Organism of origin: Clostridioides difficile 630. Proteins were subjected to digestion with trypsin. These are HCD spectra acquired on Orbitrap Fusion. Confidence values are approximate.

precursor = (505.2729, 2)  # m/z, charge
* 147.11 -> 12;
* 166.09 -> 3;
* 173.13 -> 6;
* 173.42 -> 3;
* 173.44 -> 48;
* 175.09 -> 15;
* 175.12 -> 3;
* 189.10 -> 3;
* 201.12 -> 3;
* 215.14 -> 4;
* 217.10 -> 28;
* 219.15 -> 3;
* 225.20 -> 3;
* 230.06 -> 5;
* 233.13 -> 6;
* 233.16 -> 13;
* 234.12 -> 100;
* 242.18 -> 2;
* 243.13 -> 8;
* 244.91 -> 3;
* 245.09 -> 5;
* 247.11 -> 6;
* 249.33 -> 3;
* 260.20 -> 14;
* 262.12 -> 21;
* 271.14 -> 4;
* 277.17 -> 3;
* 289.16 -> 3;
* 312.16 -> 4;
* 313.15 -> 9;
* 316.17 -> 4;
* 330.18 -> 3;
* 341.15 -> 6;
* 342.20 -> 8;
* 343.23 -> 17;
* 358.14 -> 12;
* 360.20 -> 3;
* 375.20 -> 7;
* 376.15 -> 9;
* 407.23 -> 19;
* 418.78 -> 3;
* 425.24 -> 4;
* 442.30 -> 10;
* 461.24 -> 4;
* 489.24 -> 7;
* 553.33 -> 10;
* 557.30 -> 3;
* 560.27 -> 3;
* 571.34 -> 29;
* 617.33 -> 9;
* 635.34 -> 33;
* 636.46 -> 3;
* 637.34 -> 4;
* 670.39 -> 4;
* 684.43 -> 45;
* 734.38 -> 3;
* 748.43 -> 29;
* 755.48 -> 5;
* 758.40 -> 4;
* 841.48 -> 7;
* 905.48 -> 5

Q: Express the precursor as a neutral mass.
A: With 1.00728 as the proton mass, (m/z − 1.00728) × 2 = 1008.531 Da.

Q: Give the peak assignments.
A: 147.11 -> y1; 260.20 -> y2; 407.23 -> y3; 635.34 -> y5; 748.43 -> y6; 262.12 -> b2; 375.20 -> b3; 343.23 -> y3-CH4SO; 442.30 -> y4-CH4SO; 571.34 -> y5-CH4SO; 617.33 -> y5-H2O; 684.43 -> y6-CH4SO; 245.09 -> b2-NH3; 234.12 -> a2; 342.20 -> int. IEV; 358.14 -> int. EVM[+15.9949]-H2O; 360.20 -> int. VM[+15.9949]L; 376.15 -> int. EVM[+15.9949]; 489.24 -> int. IEVM[+15.9949]

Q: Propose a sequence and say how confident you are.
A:
1. NFIEVM[+15.9949]LK (confidence 0.98)